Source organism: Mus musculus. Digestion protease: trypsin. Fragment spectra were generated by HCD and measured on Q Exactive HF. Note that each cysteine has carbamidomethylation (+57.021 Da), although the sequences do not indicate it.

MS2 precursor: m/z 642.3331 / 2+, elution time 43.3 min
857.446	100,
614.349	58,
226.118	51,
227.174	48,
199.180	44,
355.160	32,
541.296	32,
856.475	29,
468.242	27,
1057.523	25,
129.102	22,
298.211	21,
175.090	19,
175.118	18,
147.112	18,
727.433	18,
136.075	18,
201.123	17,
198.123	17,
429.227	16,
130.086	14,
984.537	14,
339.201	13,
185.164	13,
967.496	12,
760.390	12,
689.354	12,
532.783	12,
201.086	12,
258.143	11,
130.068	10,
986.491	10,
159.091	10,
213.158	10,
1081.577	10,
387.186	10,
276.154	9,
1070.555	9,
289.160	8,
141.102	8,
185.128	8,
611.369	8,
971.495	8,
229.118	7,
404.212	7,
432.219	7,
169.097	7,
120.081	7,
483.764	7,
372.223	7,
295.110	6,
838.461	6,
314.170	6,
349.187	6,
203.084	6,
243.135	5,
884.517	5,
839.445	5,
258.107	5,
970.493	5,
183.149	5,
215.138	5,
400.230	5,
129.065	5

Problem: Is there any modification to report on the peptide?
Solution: No, none.

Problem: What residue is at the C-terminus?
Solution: Lysine, i.e. K.

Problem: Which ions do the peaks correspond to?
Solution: 147.112 -> y1 +K, 276.154 -> y2 +E, 404.212 -> y3 +Q, 614.349 -> y5 +PL, 727.433 -> y6 +L, 856.475 -> y7 +E, 984.537 -> y8 +Q, 1081.577 -> y9 +P, 541.296 -> y9++, 203.084 -> b2 +MA, 129.102 -> y1-H2O, 130.086 -> y1-NH3, 258.143 -> y2-H2O, 387.186 -> y3-NH3, 838.461 -> y7-H2O, 839.445 -> y7-NH3, 483.764 -> y8-H2O++, 532.783 -> y9-NH3++, 175.090 -> a2, 339.201 -> int(PLQ), 355.160 -> int(PQE), 468.242 -> int(PQEL)

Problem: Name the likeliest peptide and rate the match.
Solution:
- MAPQELPLQEK 99%
Probable co-eluting peptide: LLAEPAGSLAGER (2+, m/z 642.35): 175.118 -> y1, 227.174 -> b2, 298.211 -> b3, 432.219 -> y4, 689.354 -> y7, 760.390 -> y8, 857.446 -> y9, 986.491 -> y10, 1057.523 -> y11